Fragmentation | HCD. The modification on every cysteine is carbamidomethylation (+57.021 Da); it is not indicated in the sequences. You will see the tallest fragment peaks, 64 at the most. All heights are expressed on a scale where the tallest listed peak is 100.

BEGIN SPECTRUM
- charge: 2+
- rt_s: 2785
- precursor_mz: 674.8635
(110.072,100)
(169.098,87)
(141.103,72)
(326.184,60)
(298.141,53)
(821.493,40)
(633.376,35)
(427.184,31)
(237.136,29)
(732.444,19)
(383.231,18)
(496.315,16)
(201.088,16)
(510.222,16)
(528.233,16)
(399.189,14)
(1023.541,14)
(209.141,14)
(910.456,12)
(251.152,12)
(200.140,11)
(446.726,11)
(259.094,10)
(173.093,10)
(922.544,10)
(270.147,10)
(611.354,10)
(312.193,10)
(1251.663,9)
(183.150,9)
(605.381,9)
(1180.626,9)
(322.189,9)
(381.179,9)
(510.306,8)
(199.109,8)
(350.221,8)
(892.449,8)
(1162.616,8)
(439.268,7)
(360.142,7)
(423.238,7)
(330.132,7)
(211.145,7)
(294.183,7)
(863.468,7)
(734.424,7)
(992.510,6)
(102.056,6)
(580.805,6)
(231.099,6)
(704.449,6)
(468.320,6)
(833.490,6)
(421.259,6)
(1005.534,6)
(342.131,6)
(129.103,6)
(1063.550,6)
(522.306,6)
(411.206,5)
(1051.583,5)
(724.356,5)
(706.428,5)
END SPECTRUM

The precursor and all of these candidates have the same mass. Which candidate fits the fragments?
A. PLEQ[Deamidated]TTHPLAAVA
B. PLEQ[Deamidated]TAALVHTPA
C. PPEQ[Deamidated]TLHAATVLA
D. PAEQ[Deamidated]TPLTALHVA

Answer: D

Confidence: confident
Assignments: {"imm E": 102.056, "imm H": 110.072, "a2": 141.103, "b2": 169.098, "internal TA": 173.093, "internal PL-CO": 183.150, "internal TP": 199.109, "internal AE": 201.088, "internal HV-CO": 209.141, "internal PL": 211.145, "internal Q[Deamidated]T": 231.099, "internal HV": 237.136, "internal LH": 251.152, "internal EQ[Deamidated]": 259.094, "a3": 270.147, "internal TPL-H2O": 294.183, "b3": 298.141, "internal TPL": 312.193, "internal ALH": 322.189, "y3": 326.184, "internal AEQ[Deamidated]": 330.132, "internal EQ[Deamidated]T-H2O": 342.131, "internal LHV": 350.221, "internal EQ[Deamidated]T": 360.142, "internal PLTA": 383.231, "a4": 399.189, "y4-H2O": 421.259, "internal TALH": 423.238, "b4": 427.184, "y4": 439.268, "internal PLTAL": 496.315, "b5-H2O": 510.222, "y5": 510.306, "b5": 528.233, "b11 2+": 580.805, "y6": 611.354, "internal PLTALH": 633.376, "y7-H2O": 706.428, "y8": 821.493, "b9-H2O": 892.449, "b9": 910.456, "y9": 922.544, "b10-H2O": 1005.534, "b10": 1023.541, "y10": 1051.583, "y11-H2O": 1162.616, "y11": 1180.626, "y12": 1251.663}